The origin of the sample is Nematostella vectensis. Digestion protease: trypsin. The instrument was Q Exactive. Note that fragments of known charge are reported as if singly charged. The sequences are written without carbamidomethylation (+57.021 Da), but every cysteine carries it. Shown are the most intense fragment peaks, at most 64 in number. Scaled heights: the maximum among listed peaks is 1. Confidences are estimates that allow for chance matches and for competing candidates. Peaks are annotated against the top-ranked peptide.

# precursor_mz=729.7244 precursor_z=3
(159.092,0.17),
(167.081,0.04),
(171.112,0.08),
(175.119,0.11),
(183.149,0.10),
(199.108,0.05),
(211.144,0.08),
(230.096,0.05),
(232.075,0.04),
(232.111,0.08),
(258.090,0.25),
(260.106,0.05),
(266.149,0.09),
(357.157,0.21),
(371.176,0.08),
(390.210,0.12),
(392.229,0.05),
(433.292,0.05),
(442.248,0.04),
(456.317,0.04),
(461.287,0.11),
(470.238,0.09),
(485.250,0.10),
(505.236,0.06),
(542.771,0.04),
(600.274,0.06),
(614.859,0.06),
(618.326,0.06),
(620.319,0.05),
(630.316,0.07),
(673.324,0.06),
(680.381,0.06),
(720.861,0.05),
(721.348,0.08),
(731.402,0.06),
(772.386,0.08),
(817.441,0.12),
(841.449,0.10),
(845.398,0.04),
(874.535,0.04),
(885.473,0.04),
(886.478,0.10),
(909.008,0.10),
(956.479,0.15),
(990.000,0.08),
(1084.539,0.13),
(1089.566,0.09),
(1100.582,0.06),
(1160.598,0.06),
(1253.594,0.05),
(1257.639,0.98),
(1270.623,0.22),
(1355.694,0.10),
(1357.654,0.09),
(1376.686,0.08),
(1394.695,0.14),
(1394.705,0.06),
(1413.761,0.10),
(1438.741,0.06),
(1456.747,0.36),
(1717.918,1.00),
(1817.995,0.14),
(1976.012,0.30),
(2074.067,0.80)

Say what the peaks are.
y1+ 175.119
y3+ 390.210
y4+ 505.236
y5+ 618.326
y6+ 731.402
y9+ 1089.566
y10+ 1160.598
y11+ 1257.639
y12+ 1394.705
y15+ 1717.918
y16++ 909.008
y18+ 2074.067
b2+ 211.144
b3+ 371.176
b4+ 470.238
b6+ 680.381
b13+ 1456.747
y11-H2O++ 620.319
y12-H2O+ 1376.686
b13-H2O+ 1438.741
a2+ 183.149
a4+ 442.248
internal PC-CO 230.096
internal CV-CO 232.111
internal PC 258.090
internal CV 260.106
internal PCV 357.157
internal PLLH 461.287

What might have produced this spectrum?
  IPCVPLLHPATQEILDSQR (prob. 0.99)

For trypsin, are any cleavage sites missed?
Count: 0.

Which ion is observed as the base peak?
m/z 1717.918 is assigned as y15+, that is, the last 15 residues (PLLHPATQEILDSQR), charge 1+.